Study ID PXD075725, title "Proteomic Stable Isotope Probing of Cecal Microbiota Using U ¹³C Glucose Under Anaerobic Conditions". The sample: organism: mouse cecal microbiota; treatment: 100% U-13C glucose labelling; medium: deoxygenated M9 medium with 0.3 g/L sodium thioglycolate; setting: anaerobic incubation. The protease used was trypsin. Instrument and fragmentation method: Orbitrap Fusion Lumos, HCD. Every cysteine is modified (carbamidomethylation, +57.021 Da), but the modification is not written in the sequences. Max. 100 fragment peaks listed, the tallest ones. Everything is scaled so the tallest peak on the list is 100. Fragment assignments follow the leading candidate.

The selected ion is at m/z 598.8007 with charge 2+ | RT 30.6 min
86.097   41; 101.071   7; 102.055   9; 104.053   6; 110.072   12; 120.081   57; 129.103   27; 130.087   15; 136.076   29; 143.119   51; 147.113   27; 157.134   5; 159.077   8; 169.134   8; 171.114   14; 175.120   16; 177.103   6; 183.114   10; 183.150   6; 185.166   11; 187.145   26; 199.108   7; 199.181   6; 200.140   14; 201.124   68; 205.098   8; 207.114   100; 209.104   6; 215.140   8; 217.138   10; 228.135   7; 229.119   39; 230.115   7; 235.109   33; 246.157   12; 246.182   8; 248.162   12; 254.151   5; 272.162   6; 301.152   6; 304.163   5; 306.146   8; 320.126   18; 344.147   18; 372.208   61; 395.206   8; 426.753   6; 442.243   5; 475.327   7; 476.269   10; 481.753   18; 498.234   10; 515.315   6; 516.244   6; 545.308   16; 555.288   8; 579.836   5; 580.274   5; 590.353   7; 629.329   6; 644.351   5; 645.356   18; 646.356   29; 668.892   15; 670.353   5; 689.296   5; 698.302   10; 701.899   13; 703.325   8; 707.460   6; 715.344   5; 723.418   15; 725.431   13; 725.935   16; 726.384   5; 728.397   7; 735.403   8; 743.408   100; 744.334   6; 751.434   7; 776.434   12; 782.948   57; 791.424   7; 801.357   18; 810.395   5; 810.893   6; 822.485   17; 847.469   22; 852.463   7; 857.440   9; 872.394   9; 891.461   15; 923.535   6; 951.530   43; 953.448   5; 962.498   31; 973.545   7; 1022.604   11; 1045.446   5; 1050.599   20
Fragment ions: 147.113: y1 +K; 248.162: y2 +T; 475.327: y4 +KV; 590.353: y5 +D; 776.434: y6 +W; 891.461: y7 +D; 962.498: y8 +A; 481.753: y8++; 555.288: y9++ +F; 235.109: b2 +SF; 306.146: b3 +A; 129.103: y1-H2O; 130.087: y1-NH3; 207.114: a2; 120.081: immonium F
Proposed peptide: SFADWDKVTK (near certain)
Modifications: none
Molecular formula: C55H81N13O17
Calculated mass: 1195.5873 Da
Mass error: -0.4 ppm
Intensity explained: 24%
Bond coverage: 8 of 9
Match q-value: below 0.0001
Order taken from the database: K7-V8
Further peaks fit a co-eluting peptide: VEDLGRPIAVPTGNQVK, 3+, precursor 598.34. Ions: 229.119: b2; 246.182: y2; 344.147: b3; 545.308: y5; 646.356: y6; 670.353: b6; 743.408: y7; 951.530: b9; 1050.599: b10